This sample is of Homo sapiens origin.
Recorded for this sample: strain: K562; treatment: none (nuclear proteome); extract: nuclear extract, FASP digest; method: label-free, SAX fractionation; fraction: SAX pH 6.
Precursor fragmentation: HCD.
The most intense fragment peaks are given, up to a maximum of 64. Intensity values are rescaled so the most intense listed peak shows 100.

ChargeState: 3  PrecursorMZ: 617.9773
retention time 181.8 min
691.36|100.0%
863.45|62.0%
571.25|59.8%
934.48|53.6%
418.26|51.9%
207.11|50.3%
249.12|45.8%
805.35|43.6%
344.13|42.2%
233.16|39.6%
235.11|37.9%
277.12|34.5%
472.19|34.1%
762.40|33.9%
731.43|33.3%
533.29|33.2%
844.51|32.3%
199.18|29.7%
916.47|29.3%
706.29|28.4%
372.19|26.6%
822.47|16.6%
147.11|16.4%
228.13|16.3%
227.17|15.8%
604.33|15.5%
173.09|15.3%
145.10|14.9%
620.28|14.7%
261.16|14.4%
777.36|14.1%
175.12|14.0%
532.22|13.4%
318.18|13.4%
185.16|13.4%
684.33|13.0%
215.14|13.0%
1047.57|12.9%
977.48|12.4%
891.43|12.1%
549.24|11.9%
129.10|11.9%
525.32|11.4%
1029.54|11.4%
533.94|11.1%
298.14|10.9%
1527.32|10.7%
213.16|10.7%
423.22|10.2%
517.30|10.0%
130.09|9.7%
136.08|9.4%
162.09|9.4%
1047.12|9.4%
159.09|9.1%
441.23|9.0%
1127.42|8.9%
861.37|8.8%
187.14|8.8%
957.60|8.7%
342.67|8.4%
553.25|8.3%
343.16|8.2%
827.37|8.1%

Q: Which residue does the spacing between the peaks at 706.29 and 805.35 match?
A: The gap is 99.06, which matches valine (V), residue mass 99.07.

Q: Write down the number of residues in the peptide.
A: A total of 18 residues.

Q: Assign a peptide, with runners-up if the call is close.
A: FSPMDQVLATASADGTIK, probability 99%

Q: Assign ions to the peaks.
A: y7 = 691.36, y9 = 863.45, PMDQV internal = 571.25, y10 = 934.48, y4 = 418.26, a2 = 207.11, b7 = 805.35, PMD internal = 344.13, b2 = 235.11, PMDQ internal = 472.19, y8 = 762.40, y5 = 533.29, y10-H2O = 916.47, b6 = 706.29, y1 = 147.11, QV internal = 228.13, y6 = 604.33, AT internal = 173.09, AT-CO internal = 145.10, a7 = 777.36, VL-CO internal = 185.16, PMDQVL internal = 684.33, TI internal = 215.14, y11 = 1047.57, y1-H2O = 129.10, VL internal = 213.16, y9-H2O++ = 423.22, y1-NH3 = 130.09, TI-CO internal = 187.14, DQV internal = 343.16

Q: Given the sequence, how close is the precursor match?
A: With a calculated m/z of 617.9767, the error comes to +0.9 ppm.

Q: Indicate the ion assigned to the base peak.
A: The peak at m/z 691.36 comes from y7, that is, the last 7 residues (SADGTIK), charge 1+.

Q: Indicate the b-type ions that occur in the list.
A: b2, b6 and b7.